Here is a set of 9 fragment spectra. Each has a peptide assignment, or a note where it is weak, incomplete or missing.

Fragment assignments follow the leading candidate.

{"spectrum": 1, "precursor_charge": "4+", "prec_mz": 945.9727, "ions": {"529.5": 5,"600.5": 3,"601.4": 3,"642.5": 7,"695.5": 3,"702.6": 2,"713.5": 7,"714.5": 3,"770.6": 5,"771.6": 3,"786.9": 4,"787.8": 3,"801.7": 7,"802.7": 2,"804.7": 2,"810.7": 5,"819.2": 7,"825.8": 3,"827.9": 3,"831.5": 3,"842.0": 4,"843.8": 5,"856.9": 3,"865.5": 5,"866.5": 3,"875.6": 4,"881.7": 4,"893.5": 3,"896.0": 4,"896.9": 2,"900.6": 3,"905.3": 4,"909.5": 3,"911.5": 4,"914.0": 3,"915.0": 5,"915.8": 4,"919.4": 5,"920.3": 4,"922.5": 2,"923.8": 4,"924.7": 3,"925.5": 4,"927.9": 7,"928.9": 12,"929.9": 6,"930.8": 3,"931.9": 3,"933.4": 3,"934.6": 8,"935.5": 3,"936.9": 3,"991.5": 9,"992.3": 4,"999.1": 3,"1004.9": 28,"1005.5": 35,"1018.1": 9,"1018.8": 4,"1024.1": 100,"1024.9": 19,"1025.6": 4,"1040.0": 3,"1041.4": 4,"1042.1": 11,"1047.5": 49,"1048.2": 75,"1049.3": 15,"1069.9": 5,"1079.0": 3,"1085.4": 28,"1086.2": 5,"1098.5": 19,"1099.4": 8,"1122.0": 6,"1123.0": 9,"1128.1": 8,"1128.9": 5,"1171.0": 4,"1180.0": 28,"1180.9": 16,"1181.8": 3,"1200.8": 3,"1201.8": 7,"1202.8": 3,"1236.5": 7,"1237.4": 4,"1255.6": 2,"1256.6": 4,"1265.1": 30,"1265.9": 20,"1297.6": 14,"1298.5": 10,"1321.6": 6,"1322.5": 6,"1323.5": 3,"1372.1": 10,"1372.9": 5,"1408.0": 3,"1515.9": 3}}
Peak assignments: 1048.2 (y20 2+), 1180.0 (y22 2+), 1372.1 (y26 2+), 1004.9 (y29 3+), 1047.5 (y31 3+), 642.5 (b6), 713.5 (b7), 770.6 (b8), 714.5 (b7 isotope)
Putative peptide: IASEQIAGPTATLGIYVDSGSIHEDASNSGATHLLER (prob. 98%)
Chemical formula: C161H258N46O59; Monoisotopic mass: 3779.8602 Da; Backbone bonds with an ion: 6 of 36; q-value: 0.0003; Observed mass: 3779.862 Da

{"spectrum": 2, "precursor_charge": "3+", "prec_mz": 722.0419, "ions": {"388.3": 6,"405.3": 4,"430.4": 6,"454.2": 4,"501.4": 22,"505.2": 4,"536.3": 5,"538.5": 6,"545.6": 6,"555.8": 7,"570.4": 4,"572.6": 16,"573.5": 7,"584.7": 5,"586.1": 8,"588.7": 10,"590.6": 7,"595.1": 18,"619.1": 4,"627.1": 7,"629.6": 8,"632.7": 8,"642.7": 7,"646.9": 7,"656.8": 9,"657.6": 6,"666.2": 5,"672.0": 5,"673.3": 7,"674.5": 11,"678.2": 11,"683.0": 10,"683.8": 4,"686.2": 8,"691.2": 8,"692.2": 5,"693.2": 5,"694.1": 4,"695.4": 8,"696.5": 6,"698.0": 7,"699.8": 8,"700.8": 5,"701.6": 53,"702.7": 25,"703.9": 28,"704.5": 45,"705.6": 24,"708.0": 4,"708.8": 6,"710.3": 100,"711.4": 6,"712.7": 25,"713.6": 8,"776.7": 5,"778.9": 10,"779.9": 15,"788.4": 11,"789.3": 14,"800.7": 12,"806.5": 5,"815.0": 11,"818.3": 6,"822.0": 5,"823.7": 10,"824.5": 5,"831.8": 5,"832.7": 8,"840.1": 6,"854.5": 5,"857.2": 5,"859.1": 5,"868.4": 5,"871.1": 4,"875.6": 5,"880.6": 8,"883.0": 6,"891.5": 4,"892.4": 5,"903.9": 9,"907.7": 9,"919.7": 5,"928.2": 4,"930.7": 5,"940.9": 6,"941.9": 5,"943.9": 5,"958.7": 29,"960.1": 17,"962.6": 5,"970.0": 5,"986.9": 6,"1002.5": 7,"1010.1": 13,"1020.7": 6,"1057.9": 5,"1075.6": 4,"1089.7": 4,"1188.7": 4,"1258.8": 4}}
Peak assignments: 430.4 (y4), 501.4 (y5), 701.6 (y7), 800.7 (y8), 958.7 (y10), 1057.9 (y11), 788.4 (y16 2+), 891.5 (b8), 683.0 (b13 2+), 789.3 (b15 2+), 832.7 (b16 2+), 903.9 (b18 2+), 960.1 (b19 2+), 1002.5 (b9-H2O), 823.7 (y17 2+ or b16-H2O 2+), 702.7 (y7 isotope)
Putative peptide: EEM[Oxidation]LATEAESVGTVISAALVK (prob. 99%)
Chemical formula: C92H158N22O35S; Monoisotopic mass: 2163.0981 Da; Backbone bonds with an ion: 11 of 20; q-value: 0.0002; Protein: Elongation factor Ts (SELMODRAFT_60716, D8QTN3); Observed mass: 2163.104 Da

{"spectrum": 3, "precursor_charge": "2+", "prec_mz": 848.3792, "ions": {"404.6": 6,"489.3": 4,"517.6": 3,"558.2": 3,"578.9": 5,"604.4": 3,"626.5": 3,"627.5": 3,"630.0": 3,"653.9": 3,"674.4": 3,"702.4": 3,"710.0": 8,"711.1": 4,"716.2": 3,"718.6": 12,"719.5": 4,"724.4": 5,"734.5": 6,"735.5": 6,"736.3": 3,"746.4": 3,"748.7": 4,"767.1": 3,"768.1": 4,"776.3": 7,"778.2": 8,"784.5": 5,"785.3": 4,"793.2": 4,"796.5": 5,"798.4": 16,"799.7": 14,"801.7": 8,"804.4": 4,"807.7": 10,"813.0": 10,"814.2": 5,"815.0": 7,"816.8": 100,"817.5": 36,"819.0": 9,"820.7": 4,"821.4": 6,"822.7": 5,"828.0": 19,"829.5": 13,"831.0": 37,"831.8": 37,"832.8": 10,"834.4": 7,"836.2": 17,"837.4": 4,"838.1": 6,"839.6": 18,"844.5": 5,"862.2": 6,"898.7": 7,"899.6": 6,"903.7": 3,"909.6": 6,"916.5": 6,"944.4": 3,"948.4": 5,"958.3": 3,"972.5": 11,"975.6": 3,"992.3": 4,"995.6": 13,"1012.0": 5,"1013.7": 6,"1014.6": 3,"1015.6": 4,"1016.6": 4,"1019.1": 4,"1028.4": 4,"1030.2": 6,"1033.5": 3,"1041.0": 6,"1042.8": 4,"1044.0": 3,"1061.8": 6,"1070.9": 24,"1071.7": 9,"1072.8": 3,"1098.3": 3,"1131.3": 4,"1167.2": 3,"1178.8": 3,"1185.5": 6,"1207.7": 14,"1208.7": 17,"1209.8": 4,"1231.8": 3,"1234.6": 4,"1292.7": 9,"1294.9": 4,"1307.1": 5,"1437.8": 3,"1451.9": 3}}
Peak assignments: 1013.7 (y9), 1070.9 (y10), 1207.7 (y11), 489.3 (b4), 626.5 (b5), 798.4 (b7), 1292.7 (b11), 995.6 (y9-H2O), 718.6 (y13 2+ or y7-NH3), 839.6 (parent-H2O 2+), 1014.6 (y9 isotope), 1071.7 (y10 isotope)
Putative peptide: LM[Oxidation]EVHGDYSEDTGVK (prob. 99%)
Chemical formula: C71H110N18O28S; Monoisotopic mass: 1694.7458 Da; Backbone bonds with an ion: 5 of 14; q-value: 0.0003; Protein: Small ribosomal subunit protein eS1 (SELMODRAFT_160008, D8SVC4); Observed mass: 1694.744 Da

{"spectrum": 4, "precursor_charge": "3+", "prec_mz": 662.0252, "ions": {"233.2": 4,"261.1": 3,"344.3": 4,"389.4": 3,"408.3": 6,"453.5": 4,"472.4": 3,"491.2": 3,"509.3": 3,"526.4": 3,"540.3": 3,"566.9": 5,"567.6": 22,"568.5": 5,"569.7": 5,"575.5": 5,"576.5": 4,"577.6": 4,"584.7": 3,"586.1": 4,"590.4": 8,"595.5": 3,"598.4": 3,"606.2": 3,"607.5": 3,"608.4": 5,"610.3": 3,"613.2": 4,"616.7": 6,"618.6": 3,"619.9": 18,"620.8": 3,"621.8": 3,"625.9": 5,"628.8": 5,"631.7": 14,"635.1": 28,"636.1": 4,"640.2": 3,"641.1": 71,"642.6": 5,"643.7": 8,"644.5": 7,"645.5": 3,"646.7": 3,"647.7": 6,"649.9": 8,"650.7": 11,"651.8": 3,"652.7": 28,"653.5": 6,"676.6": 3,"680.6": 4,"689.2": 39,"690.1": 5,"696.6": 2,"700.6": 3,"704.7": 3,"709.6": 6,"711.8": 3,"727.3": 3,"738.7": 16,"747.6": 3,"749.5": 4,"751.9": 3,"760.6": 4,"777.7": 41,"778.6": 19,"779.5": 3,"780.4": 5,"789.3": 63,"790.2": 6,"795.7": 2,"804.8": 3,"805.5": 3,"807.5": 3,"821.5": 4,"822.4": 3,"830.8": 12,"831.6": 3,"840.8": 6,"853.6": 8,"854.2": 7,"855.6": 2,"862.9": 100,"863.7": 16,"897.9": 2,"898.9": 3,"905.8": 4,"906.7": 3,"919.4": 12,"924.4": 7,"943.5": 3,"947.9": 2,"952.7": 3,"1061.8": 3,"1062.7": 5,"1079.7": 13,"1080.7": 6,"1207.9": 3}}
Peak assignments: 567.6 (y5), 777.7 (y7), 631.7 (y11 2+), 689.2 (y12 2+), 738.7 (y13 2+), 789.3 (y14 2+), 862.9 (y15 2+), 919.4 (y16 2+), 408.3 (b3), 509.3 (b4), 608.4 (b5), 1079.7 (b9), 652.7 (b11 2+), 853.6 (y15-H2O 2+), 233.2 (a2), 568.5 (y5 isotope), 778.6 (y7 isotope), 1080.7 (b9 isotope)
Putative peptide: M[Oxidation]LM[Oxidation]TVDENLKPLPVPVR (prob. 99%)
Chemical formula: C87H150N22O26S2; Monoisotopic mass: 1983.0533 Da; Backbone bonds with an ion: 10 of 16; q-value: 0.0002; Observed mass: 1983.054 Da

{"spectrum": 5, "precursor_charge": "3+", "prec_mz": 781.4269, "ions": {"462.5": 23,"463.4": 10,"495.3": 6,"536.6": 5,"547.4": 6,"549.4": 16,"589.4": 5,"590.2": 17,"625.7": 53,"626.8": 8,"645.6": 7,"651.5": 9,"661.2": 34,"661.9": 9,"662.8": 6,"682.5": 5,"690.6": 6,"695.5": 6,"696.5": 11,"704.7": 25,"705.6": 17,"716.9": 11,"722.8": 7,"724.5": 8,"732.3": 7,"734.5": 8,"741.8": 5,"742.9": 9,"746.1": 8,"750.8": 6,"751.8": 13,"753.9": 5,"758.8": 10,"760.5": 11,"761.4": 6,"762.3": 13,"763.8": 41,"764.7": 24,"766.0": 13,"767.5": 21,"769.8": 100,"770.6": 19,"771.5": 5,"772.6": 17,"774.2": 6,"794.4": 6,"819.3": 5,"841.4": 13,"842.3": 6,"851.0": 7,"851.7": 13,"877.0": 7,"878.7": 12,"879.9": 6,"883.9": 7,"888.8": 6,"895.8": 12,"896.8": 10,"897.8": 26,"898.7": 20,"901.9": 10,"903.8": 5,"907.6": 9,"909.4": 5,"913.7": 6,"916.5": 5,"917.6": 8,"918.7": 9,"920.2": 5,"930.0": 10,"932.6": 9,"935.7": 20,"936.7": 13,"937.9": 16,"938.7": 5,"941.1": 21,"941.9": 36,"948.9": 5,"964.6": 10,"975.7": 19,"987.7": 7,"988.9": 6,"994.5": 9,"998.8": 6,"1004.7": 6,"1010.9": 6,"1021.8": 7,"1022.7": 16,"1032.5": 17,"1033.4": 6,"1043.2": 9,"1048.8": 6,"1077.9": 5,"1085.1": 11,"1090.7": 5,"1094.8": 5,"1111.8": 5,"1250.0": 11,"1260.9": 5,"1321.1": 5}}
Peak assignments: 462.5 (y4), 549.4 (y5), 878.7 (y8), 935.7 (y9), 1022.7 (y10), 937.9 (b9), 590.2 (b11 2+), 1250.0 (b12), 1321.1 (b13), 661.2 (b13 2+), 704.7 (b14 2+), 841.4 (b17 2+), 897.8 (b18 2+), 941.1 (b19 2+), 645.6 (y6-NH3), 917.6 (y9-H2O), 918.7 (y9-NH3), 1004.7 (y10-H2O), 1048.8 (b10-NH3), 975.7 (b20-H2O 2+), 1032.5 (b21-H2O 2+), 625.7 (b12 2+ or b6), 879.9 (y8 isotope), 936.7 (y9 isotope), 938.7 (b9 isotope)
Putative peptide: QAQALLQALQLAASGTDISSLSR (prob. 99%)
Chemical formula: C99H172N30O35; Monoisotopic mass: 2341.2601 Da; Backbone bonds with an ion: 9 of 22; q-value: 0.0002; Observed mass: 2341.259 Da

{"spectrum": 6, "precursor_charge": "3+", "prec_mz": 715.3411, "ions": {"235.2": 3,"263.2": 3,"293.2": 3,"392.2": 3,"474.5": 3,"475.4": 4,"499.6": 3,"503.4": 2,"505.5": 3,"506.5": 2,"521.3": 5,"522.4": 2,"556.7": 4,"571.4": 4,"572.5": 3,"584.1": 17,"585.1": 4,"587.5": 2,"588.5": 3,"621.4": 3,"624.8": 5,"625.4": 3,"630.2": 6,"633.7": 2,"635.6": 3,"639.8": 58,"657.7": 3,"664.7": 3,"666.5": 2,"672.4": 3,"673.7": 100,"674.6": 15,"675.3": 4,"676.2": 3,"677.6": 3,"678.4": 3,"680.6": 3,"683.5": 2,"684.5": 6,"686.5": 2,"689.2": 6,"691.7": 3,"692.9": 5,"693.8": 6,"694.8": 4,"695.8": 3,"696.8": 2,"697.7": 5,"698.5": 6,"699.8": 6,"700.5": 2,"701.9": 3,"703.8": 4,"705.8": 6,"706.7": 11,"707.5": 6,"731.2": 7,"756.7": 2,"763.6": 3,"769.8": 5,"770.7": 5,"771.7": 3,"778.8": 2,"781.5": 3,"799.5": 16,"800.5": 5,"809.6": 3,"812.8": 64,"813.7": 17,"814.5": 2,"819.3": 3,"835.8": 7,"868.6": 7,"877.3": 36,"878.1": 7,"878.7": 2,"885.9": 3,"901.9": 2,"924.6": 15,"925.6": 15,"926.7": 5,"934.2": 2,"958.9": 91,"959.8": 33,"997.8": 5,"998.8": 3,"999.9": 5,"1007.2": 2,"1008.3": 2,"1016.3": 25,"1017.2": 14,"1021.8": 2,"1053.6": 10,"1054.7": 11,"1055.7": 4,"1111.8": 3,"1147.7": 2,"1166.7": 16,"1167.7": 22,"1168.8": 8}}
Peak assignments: 673.7 (y11 2+), 877.3 (y14 2+), 958.9 (y15 2+), 639.8 (y15 3+), 1016.3 (y16 2+), 392.2 (b3), 799.5 (b6), 812.8 (y13 2+ or b13 2+), 800.5 (b6 isotope)
Putative peptide: LDYEYDPHNPEHIQFVK (prob. 99%)
Chemical formula: C99H138N24O30; Monoisotopic mass: 2143.0011 Da; Backbone bonds with an ion: 4 of 16; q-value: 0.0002; Protein: Uncharacterized protein (SELMODRAFT_131954, D8T4T5); Observed mass: 2143.001 Da

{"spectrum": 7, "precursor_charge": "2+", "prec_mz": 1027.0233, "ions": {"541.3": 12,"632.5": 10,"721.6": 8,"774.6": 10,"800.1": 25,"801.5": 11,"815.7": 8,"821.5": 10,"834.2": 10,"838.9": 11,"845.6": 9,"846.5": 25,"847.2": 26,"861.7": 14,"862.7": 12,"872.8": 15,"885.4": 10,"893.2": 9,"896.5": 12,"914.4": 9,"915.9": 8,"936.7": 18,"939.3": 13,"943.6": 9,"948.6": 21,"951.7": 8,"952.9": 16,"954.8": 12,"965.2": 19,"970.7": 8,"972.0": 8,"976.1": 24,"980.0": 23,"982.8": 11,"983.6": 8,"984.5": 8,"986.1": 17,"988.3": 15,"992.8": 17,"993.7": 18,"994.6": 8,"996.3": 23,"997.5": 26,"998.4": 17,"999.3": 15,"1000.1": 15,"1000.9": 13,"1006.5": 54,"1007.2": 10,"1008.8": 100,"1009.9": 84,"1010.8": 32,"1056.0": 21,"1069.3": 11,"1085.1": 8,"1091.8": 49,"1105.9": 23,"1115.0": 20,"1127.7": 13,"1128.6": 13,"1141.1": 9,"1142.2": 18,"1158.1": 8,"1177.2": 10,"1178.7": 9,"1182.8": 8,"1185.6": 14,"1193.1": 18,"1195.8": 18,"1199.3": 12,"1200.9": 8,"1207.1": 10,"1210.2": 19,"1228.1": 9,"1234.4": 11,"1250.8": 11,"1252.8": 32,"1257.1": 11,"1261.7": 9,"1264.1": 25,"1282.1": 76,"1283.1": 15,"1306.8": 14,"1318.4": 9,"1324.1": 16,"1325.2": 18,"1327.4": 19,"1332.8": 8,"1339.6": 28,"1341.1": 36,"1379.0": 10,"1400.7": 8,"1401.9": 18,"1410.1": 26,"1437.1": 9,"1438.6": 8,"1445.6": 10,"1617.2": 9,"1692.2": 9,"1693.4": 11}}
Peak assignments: 861.7 (y8), 992.8 (y9), 1252.8 (y11), 1437.1 (y13), 1692.2 (y16), 801.5 (b8), 948.6 (b9), 1306.8 (b12)
Putative peptide: DFVPSALAFLMNGESDIVK (prob. 90%)
Chemical formula: C93H145N21O29S; Monoisotopic mass: 2052.0238 Da; Backbone bonds with an ion: 7 of 18; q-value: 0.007; Observed mass: 2052.032 Da

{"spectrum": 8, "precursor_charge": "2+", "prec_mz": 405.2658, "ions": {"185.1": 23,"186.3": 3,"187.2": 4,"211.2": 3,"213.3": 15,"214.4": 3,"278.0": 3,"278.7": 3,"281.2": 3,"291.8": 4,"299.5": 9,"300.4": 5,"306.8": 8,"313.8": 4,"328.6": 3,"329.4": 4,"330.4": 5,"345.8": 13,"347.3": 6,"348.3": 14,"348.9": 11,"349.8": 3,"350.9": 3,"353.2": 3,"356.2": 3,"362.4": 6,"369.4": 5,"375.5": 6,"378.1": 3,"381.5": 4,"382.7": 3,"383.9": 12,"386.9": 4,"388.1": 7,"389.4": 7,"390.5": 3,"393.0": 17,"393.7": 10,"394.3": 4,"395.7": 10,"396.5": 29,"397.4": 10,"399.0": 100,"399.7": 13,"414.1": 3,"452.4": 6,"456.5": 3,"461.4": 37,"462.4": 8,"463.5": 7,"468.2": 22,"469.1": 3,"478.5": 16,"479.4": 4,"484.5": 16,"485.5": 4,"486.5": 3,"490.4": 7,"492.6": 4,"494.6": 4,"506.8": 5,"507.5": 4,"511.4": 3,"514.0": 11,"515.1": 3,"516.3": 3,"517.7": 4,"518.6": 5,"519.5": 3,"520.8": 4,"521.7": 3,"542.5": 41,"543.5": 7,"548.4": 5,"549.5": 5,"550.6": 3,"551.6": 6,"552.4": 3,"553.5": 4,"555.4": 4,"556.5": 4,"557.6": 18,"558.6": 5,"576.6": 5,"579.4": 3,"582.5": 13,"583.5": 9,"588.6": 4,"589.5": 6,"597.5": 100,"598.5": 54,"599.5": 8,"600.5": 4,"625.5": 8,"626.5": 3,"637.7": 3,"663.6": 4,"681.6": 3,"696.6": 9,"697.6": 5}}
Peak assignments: 347.3 (y3), 484.5 (y4), 597.5 (y5), 299.5 (y5 2+), 696.6 (y6), 348.9 (y6 2+), 213.3 (b2), 576.6 (b5), 663.6 (b6), 185.1 (a2), 396.5 (parent-H2O 2+), 485.5 (y4 isotope), 697.6 (y6 isotope)
Putative peptide: LVIHISK (prob. 70%)
Observed mass: 808.517 Da

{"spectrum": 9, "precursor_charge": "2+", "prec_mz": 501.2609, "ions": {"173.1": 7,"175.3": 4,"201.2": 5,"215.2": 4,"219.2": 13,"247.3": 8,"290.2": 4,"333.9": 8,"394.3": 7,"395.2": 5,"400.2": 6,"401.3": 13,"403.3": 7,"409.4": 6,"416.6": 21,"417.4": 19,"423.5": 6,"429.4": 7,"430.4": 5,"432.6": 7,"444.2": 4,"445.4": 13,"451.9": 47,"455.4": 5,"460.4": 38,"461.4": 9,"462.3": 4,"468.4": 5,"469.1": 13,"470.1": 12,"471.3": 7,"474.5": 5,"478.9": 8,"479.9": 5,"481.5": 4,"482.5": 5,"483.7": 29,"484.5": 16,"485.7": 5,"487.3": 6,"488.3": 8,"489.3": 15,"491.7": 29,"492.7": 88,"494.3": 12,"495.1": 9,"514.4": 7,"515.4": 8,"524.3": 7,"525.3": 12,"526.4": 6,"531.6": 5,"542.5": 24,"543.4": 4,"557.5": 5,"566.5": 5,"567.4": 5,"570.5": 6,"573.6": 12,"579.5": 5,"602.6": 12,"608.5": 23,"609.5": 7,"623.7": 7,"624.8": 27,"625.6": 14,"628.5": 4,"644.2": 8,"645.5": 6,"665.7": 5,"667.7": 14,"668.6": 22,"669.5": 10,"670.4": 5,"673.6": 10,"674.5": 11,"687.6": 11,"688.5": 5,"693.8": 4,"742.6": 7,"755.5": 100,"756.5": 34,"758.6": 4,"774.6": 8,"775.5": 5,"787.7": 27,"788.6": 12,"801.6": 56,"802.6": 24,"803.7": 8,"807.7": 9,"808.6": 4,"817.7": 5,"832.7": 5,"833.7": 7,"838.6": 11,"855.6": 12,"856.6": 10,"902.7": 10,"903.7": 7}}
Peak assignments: 494.3 (y4), 608.5 (y5), 755.5 (y6), 451.9 (y7 2+), 247.3 (b2), 394.3 (b3), 219.2 (a2), 492.7 (parent-H2O 2+), 609.5 (y5 isotope), 756.5 (y6 isotope)
Putative peptide: VFM[Oxidation]NAYIK (prob. 85%)
Chemical formula: C47H72N10O12S; Monoisotopic mass: 1000.5052 Da; Backbone bonds with an ion: 4 of 7; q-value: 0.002; Observed mass: 1000.507 Da

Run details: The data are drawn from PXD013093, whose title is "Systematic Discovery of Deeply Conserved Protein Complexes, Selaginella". The sample is from Selaginella moellendorffii. The enzyme used for digestion was trypsin. Measurements were performed with Orbitrap Fusion Lumos as the instrument. Fragment masses are of low resolution, good to about 0.5 m/z.